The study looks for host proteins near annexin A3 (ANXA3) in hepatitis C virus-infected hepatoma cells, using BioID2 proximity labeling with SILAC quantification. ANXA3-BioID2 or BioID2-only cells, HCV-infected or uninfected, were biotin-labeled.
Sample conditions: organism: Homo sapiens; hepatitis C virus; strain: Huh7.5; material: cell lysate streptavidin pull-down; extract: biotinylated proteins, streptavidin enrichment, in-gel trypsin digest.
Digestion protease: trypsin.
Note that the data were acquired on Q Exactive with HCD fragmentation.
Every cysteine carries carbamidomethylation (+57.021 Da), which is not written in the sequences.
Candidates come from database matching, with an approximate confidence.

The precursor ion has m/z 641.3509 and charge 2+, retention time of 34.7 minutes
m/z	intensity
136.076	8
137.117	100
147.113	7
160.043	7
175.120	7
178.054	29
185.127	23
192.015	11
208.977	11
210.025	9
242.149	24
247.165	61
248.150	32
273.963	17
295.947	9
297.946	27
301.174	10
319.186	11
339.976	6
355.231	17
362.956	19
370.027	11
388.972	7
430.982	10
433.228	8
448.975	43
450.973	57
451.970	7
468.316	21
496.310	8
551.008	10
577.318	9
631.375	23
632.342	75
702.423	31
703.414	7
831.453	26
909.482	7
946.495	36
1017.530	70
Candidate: QK(+8.01)ADEAYLIGR(+10.01)
Reliability: near certain, 99%
Modifications: a heavy SILAC label on K2 and a heavy SILAC label on R11 | Chemical formula: C43[13C]12H90N10[15N]6O18 | Precursor mass error: +2.2 ppm | Bond coverage: 10 of 10 | Order taken from the database: none
Explained peaks: 185.127: y_1; 242.149: y_2; 355.231: y_3; 468.316: y_4; 631.375: y_5; 702.423: y_6; 831.453: y_7; 946.495: y_8; 1017.530: y_9; 577.318: y_10^2; 247.165: b_2-H2O; 248.150: b_2-NH3; 319.186: b_3-NH3; 433.228: b_4-H2O; 632.342: precursor-H2O^2; 136.076: Y immonium